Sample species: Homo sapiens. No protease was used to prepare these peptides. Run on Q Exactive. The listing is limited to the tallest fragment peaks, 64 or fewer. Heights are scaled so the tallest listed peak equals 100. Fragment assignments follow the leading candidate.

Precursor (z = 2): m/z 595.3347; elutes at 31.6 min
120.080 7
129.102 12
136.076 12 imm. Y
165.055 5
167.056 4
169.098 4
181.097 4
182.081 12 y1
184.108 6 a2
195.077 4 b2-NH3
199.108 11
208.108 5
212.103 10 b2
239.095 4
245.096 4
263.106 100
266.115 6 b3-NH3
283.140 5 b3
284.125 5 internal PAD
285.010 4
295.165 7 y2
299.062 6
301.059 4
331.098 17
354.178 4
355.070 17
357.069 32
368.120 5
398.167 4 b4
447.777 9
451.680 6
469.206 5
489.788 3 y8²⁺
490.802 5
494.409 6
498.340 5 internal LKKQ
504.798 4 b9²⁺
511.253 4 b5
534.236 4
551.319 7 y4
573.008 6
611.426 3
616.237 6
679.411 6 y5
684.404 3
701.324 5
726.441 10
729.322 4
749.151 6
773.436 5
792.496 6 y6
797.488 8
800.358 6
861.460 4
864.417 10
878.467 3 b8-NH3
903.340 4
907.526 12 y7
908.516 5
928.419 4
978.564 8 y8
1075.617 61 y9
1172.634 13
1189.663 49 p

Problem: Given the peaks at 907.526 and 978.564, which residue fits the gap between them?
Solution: Gap: 71.038 | Match: alanine (A) | Residue mass: 71.037

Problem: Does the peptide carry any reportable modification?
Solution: The answer is no.

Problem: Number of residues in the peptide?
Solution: Residue count: 10.

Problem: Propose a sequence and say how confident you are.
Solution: NPADLKKQLY
How sure: 99%
Other possibilities: n/a

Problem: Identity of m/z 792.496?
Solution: For m/z 792.496, the assignment is y6: the last 6 residues (LKKQLY), charge 1+.

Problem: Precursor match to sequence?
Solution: Using the theoretical m/z of 595.3324, one obtains an error of +3.8 ppm.

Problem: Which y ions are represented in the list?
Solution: y1, y2, y4, y5, y6, y7, y8 and y9.

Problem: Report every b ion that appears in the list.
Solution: b2, b3, b4, b5 and b9.